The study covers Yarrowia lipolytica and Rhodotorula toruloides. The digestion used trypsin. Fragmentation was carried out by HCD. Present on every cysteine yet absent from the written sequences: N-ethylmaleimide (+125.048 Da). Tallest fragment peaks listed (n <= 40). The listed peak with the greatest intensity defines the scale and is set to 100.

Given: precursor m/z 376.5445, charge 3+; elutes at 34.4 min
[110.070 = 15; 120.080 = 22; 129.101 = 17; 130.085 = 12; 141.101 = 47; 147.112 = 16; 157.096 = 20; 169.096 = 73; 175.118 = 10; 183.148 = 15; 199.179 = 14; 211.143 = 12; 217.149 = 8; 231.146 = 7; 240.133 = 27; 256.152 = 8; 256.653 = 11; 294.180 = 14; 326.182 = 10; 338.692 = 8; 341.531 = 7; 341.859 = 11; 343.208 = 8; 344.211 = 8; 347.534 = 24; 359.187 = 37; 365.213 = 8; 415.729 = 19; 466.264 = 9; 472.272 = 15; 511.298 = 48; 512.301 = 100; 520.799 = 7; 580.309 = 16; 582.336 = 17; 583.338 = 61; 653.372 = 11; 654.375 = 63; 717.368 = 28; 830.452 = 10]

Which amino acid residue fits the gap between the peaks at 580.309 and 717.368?
The spacing of 137.059 matches histidine (H), whose residue mass is 137.059.

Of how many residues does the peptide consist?
Peptide length = 10 residues.

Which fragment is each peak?
y1 at 147.11; y2 at 294.18; y4 at 466.26; y5 at 580.31; y6 at 717.37; y6^2+ at 359.19; y7 at 830.45; y7^2+ at 415.73; y8^2+ at 472.27; y9^2+ at 520.80; y9^3+ at 347.53; y1-H2O at 129.10; y1-NH3 at 130.09; a2 at 157.10; Imm-H at 110.07; Imm-F at 120.08

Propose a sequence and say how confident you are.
{"SPLIHNTAFK": "firm, 99%"}